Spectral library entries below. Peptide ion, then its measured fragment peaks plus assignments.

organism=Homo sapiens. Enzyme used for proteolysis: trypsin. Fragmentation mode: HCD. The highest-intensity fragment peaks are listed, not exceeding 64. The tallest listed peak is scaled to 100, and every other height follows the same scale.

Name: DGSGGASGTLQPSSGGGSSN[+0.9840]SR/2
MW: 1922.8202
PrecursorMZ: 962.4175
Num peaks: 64
175.120 4 y1
181.089 3
193.486 3
218.283 3
262.151 51 y2
284.846 2
315.204 4
340.128 4
374.132 3 b5
377.181 6 y3
409.147 5
427.158 7 b6-H2O
445.170 6 b6
457.171 3
468.611 3
514.192 4 b7-H2O
522.198 3
545.246 3
571.213 4 b8-H2O
604.800 3
608.266 4 y6
609.280 3 y13-NH3++
636.242 4
654.253 6
672.258 11 b9-H2O
678.321 3
682.338 3
690.272 3 b9
722.311 6 y8
767.332 5 y17-NH3++
784.178 3
785.340 10 b10-H2O
809.347 6 y9
820.163 3
877.378 3
896.379 3 y10
898.448 7
913.405 3 b11-H2O
913.739 3
918.436 5
931.409 5 b11
968.036 4
975.421 6 y11-H2O
993.424 100 y11
1024.120 3
1035.455 2
1103.478 3 y12-H2O
1104.454 14 y12-NH3
1116.443 3
1121.484 16 y12
1170.488 3
1197.381 3
1234.563 12 y13
1239.707 4
1335.621 6 y14
1392.633 9 y15
1399.069 3
1479.669 12 y16
1516.080 4
1551.050 4
1640.167 3
1663.707 3
1696.600 3
1909.186 3
How sure: very high, 99%

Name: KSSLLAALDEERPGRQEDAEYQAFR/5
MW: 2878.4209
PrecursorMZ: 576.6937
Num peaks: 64
120.081 12 immonium F
129.103 9
136.076 36 immonium Y
147.113 3
175.120 7 y1
249.124 13
252.140 4
277.119 15
292.130 4 int YQ
300.690 4 b6++
322.188 17 y2
334.163 3 y5-NH3++
336.208 4 b7++
342.679 6 y5++
393.225 66 y3
416.251 20 b4
504.257 17 y4-NH3
521.284 28 y4
529.336 16 b5
568.785 3
600.372 16 b6
649.300 5
660.983 7 y16+++
666.009 7 b18+++
667.320 3 y5-NH3
671.412 16 b7
684.348 10 y5
687.975 3
689.690 15 b19+++
692.807 5
693.316 5
693.648 8
698.831 3
699.322 35 y17+++
706.807 5
723.372 3
726.699 3
727.029 8
731.010 4
732.703 100 b20+++
734.356 5
737.015 26 y18+++
749.355 3
755.020 6
760.694 31 y19+++
763.348 4
778.064 4
778.389 6
778.710 6
781.055 3
784.375 31 y20+++
787.060 44 b21+++
792.732 15
798.868 3
799.365 5
829.742 7 b22+++
834.385 5
878.465 41
890.938 3
991.479 4
1007.511 6
1034.517 7
1099.058 3
1116.535 4
How sure: very high, 99%